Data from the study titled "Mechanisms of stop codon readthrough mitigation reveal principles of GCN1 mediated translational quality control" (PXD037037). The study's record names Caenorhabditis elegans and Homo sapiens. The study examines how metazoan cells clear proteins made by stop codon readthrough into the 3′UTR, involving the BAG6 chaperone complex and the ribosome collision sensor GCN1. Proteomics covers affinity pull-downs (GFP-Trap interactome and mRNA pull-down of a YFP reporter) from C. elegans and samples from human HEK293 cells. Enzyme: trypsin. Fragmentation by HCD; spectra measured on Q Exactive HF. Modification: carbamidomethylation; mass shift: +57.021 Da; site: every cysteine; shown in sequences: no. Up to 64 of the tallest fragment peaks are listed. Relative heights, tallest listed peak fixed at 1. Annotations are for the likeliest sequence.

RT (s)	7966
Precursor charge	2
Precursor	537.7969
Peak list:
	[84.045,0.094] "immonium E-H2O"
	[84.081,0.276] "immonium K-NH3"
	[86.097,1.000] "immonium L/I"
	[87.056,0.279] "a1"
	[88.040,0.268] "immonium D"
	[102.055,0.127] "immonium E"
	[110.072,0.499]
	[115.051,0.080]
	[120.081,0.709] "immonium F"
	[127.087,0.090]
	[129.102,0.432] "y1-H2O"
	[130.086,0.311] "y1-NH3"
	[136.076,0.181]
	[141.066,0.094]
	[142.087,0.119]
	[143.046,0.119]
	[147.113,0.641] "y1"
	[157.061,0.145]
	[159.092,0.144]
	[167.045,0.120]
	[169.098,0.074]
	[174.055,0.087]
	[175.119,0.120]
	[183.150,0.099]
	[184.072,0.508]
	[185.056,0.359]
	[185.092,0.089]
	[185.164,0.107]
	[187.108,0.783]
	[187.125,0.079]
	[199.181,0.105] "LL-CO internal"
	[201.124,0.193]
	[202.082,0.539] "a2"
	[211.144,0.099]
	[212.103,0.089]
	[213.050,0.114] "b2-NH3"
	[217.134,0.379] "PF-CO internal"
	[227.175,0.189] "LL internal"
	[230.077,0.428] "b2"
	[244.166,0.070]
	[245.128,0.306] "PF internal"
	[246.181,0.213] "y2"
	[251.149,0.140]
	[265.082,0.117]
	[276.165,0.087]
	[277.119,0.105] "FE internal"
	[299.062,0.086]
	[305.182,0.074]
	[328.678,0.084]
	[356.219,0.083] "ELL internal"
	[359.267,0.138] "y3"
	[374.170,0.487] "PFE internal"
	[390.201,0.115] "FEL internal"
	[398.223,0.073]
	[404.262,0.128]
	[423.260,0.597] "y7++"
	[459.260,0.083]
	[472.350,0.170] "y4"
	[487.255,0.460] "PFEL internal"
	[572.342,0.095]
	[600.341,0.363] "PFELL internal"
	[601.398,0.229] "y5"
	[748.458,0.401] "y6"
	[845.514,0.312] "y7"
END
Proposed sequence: NDPFELLVK (prob. 99%)
Molecular formula: C50H79N11O15
Calculated mass: 1073.5757 Da
Precursor neutral mass: 1073.579 Da
Order taken from the database: N1-D2